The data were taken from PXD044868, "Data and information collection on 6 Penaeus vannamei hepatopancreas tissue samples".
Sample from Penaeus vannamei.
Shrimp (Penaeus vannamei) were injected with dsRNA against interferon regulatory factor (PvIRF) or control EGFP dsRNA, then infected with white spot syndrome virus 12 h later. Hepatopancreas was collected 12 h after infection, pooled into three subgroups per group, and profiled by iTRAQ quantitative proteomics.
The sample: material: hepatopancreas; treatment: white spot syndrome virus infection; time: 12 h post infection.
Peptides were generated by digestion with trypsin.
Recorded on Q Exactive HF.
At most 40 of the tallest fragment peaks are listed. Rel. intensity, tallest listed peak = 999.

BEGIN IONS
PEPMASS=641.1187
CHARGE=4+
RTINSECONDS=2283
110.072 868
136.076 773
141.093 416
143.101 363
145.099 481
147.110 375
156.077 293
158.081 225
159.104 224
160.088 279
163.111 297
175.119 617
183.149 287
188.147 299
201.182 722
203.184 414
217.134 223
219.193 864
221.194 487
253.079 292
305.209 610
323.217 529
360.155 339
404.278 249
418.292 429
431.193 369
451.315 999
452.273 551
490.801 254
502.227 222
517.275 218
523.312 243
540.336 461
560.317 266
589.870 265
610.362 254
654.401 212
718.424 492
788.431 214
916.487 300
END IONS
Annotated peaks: 175.12: y1 | 560.32: y5 | 788.43: y7 | 916.49: y8 | 490.80: b3²⁺ | 540.34: b4²⁺ | 589.87: b5²⁺ | 654.40: b6²⁺ | 718.42: b7²⁺
Best hit: [+304.2054]-QDK[+304.2054]VVEQPIQLDGLSQR, 0.99
Modifications: an iTRAQ 8-plex tag on the N-terminus and an iTRAQ 8-plex tag on K3
Chemical formula: C97[13C]14H189N31[15N]2O35
Precursor error: +0.9 ppm
Share of listed intensity explained: 19%
From protein: Sulfatase N-terminal domain-containing protein (C7M84_014471, A0A423STD2)
Protein's organism: Penaeus vannamei
Observed mass: 2560.446 Da